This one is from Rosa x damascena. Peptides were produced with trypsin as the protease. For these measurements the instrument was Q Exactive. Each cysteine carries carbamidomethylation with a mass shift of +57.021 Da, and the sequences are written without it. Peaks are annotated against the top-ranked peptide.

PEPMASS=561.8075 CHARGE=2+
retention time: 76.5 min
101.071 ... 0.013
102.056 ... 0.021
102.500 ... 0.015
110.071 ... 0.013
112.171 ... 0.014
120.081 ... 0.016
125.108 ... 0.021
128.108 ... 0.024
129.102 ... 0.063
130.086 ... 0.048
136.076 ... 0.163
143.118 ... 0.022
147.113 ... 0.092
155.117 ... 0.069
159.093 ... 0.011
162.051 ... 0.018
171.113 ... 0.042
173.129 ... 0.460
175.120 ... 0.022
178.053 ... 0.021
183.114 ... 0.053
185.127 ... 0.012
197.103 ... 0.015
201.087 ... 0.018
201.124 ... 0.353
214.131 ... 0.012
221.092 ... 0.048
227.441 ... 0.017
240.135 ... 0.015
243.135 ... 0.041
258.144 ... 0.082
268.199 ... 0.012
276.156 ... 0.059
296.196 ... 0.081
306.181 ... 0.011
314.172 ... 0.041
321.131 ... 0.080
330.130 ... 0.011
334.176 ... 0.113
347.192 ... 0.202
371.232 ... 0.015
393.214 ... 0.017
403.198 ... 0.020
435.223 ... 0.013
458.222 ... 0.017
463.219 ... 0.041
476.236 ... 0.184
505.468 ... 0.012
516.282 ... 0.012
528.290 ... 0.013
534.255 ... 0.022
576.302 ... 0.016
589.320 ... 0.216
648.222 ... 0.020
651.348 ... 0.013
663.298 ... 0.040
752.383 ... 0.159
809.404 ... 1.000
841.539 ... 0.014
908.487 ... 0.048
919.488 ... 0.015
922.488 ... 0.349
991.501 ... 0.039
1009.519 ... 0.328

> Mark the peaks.
809.404: y7
173.129: a2
201.124: b2
922.488: y8
1009.519: y9
589.320: y5
347.192: y3
476.236: y4
136.076: imm Y
752.383: y6
334.176: int(IGY)
147.113: y1
258.144: y2-H2O
296.196: b3-H2O
129.102: y1-H2O
276.156: y2
183.114: b2-H2O
130.086: y1-NH3
221.092: int(GY)
171.113: int(IG)
314.172: int(LEA)
463.219: int(GYLE)
243.135: int(LE)
143.118: int(IG-CO)
102.056: imm E
201.087: int(EA)
458.222: y4-H2O
371.232: b4
516.282: b5-H2O
330.130: int(EAE)

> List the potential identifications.
LSIGYLEAEK
Estimated probability: 0.99

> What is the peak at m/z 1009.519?
Assignment for m/z 1009.519: y9, i.e. the last 9 residues (SIGYLEAEK), charge 1+.